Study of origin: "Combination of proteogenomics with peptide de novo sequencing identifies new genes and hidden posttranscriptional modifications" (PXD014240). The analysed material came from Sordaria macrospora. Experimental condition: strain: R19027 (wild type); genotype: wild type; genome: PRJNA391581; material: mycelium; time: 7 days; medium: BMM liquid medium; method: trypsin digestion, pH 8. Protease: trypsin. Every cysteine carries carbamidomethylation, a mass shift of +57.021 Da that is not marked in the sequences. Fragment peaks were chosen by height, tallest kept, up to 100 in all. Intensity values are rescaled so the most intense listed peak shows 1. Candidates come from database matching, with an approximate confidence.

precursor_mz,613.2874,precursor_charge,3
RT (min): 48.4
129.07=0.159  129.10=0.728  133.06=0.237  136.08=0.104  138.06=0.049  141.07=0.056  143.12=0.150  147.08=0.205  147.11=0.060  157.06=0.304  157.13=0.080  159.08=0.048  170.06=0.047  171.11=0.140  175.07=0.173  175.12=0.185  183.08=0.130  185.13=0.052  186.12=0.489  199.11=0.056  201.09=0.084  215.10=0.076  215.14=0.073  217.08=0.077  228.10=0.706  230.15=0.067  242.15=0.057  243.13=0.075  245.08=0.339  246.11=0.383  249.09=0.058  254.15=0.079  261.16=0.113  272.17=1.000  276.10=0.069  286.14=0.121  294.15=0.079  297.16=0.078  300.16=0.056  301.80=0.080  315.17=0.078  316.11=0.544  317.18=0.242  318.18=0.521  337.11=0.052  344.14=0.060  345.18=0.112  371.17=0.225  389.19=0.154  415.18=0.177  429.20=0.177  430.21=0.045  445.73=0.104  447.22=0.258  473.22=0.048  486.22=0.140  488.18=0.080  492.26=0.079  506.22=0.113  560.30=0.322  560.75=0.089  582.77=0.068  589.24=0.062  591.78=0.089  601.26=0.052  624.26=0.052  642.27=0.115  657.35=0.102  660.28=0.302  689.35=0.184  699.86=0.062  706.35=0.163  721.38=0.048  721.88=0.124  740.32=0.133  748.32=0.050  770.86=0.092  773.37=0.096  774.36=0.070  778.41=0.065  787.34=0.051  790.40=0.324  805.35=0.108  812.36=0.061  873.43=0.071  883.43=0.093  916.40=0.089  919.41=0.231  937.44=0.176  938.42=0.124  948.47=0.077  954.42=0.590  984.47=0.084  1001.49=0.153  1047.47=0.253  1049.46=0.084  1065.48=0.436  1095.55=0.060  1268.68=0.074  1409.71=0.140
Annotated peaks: 133.06 -> y1 | 147.08 -> a2 | 157.06 -> b2-H2O | 175.07 -> b2 | 228.10 -> b3-H2O | 242.15 -> internal AIG | 246.11 -> b3 | 261.16 -> y2 | 276.10 -> internal GAM(ox) | 286.14 -> internal AVD | 297.16 -> internal EGK-H2O | 300.16 -> internal LEG | 315.17 -> internal EGK | 316.11 -> internal DEA | 317.18 -> a4 | 318.18 -> y3 | 344.14 -> internal VDE | 345.18 -> b4 | 389.19 -> internal IGAM(ox) | 415.18 -> internal AVDE | 447.22 -> y4 | 560.30 -> y5 | 589.24 -> b6 | 642.27 -> b7-H2O | 660.28 -> b7 | 689.35 -> y6 | 773.37 -> b8 | 790.40 -> y7 | 873.43 -> y8-CH4SO | 919.41 -> y8-H2O | 937.44 -> y8 | 1001.49 -> y10-CH4SO | 1047.47 -> y10-H2O | 1065.48 -> y10
Putative peptide: SSAVDEAIGAM(ox)TELEGKN
Probability: 0.99
Modifications: oxidation on M11
Elemental formula: C74H124N20O32S
Mass error: -0.4 ppm
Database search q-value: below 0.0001
From protein: Uncharacterized protein (SMACR_04104, A0A8S8ZM14)
Location: 395-412
Protein's organism: Sordaria macrospora
Residues the ladder does not order: D5-E6, G9-A10